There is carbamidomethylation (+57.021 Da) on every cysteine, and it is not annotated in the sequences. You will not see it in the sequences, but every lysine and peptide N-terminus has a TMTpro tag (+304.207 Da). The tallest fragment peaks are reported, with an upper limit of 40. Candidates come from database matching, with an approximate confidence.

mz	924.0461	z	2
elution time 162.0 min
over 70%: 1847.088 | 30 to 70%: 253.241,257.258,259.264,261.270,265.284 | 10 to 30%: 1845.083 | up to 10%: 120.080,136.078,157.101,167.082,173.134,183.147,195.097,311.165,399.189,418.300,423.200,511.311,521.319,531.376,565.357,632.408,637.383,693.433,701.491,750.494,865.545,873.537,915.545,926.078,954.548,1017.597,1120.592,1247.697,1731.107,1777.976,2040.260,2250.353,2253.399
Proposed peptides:
1. LFQSLNFLEK (fairly confident)
PTMs: only the fixed ones; Chemical formula: C75[13C]14H141N15[15N]4O22; Calculated monoisotopic mass: 1846.0850 Da; Precursor mass error: -4.0 ppm; Neutral mass: 1846.078 Da; Residues the ladder does not order: S4-L5, N6-K10
Fragment matches: {"954.548": "y5", "418.300": "b1", "565.357": "b2", "693.433": "b3", "915.545": "prec-NH3(2+)", "1847.088": "prec", "120.080": "immonium F"}

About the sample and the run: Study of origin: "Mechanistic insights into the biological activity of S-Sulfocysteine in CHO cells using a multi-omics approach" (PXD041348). The biological material was derived from Cricetulus griseus. Sample conditions: run type: fraction series; strain: CHO-K1 GS; material: cells; extract: tryptic peptides, high pH reversed-phase fraction; fraction: fraction 4. The sample was digested using trypsin. Instrument used: timsTOF Pro.